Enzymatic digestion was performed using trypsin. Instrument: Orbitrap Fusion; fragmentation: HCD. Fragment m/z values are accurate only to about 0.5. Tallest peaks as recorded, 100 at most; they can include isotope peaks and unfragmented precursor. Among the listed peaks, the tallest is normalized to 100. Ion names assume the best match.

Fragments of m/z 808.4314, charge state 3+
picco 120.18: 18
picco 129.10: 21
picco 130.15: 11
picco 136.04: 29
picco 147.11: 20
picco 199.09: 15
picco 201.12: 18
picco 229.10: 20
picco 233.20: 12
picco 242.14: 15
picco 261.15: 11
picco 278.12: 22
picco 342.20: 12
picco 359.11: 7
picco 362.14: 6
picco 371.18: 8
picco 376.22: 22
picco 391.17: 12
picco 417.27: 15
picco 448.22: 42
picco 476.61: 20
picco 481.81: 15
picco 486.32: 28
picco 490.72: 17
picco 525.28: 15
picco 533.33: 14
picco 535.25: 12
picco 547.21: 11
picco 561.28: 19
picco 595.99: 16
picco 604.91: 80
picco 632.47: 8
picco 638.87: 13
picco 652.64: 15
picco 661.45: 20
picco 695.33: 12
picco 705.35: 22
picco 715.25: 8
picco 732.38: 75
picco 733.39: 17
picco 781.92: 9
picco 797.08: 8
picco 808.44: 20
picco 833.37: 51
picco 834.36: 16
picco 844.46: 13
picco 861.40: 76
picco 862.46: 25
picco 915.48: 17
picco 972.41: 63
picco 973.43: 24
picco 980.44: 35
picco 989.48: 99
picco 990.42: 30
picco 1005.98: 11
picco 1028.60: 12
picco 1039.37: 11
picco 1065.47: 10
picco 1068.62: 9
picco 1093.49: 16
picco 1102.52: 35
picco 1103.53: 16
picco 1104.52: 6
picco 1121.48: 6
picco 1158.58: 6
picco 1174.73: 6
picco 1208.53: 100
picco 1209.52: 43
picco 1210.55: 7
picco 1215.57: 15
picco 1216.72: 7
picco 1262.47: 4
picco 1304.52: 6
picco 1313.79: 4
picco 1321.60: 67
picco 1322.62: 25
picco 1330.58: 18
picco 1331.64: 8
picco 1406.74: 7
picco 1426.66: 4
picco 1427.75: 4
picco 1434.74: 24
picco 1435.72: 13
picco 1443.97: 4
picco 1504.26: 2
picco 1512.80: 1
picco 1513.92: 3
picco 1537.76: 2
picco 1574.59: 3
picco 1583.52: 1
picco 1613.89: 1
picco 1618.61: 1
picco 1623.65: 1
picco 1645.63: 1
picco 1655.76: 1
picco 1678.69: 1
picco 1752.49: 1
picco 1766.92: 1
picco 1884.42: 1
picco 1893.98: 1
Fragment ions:
y1 +K 147.11
y2 +M 278.12
y3 +L 391.17
y4 +G 448.22
y5 +I 561.28
y7 +GN 732.38
y8 +E 861.40
y9 +Q 989.48
y10 +I 1102.52
y11 +L 1215.57
y12 +D 1330.58
b4 535.25
b6 +GL 705.35
b7 +Q 833.37
b7++ 417.27
b8 +F 980.44
b8++ 490.72
b9 +L 1093.49
b9++ 547.21
b10 +D 1208.53
b10++ 604.91
b11 +L 1321.60
b11++ 661.45
b12 +I 1434.74
b13++ +Q 781.92
y1-H2O 129.10
y2-NH3 261.15
y7-NH3 715.25
y8-NH3 844.46
y9-NH3 972.41
y13-NH3 1426.66
y20-H2O++ 1121.48
b3-NH3 362.14
b10-H2O++ 595.99
b11-NH3 1304.52
a12 1406.74
imm. F 120.18
imm. Y 136.04
y7 iso1 733.39
b7 iso1 834.36
y8 iso1 862.46
y9-NH3 iso1 973.43
y9 iso1 990.42
y10 iso1 1103.53
b10 iso1 1209.52
y11 iso1 1216.72
b11 iso1 1322.62
y12 iso1 1331.64
y13-NH3 iso1 1427.75
b12 iso1 1435.72
Top hit: YTNRGLQFLDLIQEGNIGLMK (confidence 99%)
Elemental formula: C108H175N29O32S; Share of listed intensity explained: 76%; Bond coverage: 15 of 20; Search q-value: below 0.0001; Observed mass: 2422.272 Da; Order taken from the database: Y1-R4, G5-L6, G15-N16